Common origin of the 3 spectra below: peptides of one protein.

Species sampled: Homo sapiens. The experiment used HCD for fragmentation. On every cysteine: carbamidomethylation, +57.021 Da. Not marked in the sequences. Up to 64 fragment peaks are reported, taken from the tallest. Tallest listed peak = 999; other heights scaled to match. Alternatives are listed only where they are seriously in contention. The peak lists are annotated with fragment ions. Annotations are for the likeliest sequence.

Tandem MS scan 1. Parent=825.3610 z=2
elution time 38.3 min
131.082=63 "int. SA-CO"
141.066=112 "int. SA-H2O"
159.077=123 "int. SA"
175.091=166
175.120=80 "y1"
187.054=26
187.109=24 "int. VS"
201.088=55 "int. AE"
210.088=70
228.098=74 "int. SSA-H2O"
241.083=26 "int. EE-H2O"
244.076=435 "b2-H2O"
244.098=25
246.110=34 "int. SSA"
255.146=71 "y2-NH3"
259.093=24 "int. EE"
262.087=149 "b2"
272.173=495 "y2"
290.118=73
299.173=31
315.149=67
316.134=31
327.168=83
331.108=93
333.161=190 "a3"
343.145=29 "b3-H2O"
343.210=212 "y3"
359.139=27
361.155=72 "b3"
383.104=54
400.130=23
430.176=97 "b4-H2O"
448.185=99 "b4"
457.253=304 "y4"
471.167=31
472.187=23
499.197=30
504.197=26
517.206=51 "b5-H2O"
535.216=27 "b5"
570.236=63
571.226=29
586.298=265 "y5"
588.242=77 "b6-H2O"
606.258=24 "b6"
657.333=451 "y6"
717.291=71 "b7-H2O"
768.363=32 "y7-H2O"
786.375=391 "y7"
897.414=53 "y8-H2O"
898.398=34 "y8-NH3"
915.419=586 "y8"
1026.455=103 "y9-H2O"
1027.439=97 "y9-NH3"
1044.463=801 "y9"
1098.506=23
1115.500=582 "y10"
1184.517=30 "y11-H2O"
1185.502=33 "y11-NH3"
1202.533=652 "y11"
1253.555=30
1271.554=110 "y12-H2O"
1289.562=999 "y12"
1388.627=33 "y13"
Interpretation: TCVSSAEEEAENAPR
Probability: 99%
Other candidates: none close

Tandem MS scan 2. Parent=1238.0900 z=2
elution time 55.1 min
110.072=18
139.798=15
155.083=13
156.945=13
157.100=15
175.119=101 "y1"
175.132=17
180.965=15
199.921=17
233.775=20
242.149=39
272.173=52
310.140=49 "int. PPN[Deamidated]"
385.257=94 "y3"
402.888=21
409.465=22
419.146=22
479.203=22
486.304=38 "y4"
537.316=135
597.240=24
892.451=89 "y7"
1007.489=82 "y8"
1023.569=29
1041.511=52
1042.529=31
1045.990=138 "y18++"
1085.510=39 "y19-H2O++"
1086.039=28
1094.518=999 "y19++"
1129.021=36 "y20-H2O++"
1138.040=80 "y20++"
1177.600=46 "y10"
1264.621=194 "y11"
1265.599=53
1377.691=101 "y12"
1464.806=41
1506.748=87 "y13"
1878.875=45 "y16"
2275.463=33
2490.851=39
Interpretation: ISSPPN[Deamidated]GWEEISGLDENYTPIR
Probability: 99%
Other candidates: none close

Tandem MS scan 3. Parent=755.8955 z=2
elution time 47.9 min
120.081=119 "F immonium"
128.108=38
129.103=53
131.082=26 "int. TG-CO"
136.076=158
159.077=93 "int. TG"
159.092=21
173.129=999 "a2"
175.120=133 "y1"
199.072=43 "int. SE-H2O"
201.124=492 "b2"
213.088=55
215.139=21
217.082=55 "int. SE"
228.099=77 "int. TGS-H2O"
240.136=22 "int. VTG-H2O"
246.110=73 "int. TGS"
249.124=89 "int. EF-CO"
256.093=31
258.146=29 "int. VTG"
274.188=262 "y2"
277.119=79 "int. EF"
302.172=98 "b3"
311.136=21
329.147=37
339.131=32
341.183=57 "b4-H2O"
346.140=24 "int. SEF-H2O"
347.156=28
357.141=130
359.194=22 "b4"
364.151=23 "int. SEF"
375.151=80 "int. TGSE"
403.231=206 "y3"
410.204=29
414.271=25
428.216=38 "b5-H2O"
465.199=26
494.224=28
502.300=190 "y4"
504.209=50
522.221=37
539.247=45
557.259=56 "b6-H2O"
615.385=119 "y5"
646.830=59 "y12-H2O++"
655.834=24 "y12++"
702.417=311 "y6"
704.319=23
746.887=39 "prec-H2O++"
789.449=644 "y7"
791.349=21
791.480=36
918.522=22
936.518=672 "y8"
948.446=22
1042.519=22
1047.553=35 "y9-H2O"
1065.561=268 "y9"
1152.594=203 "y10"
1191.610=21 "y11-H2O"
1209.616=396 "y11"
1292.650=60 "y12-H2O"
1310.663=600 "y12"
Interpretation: TVTGSEFSSLVEVR
Probability: 99%
Other candidates: none close

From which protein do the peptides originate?
Ephrin type-A receptor 7 (EPHA7, Q15375).

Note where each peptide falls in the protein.
ISSPPNGWEEISGLDENYTPIR (48-69), TVTGSEFSSLVEVR (218-231), TCVSSAEEEAENAPR (233-247).

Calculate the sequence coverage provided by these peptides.
Residues covered: 51; residues in the protein: 998; coverage: 5%.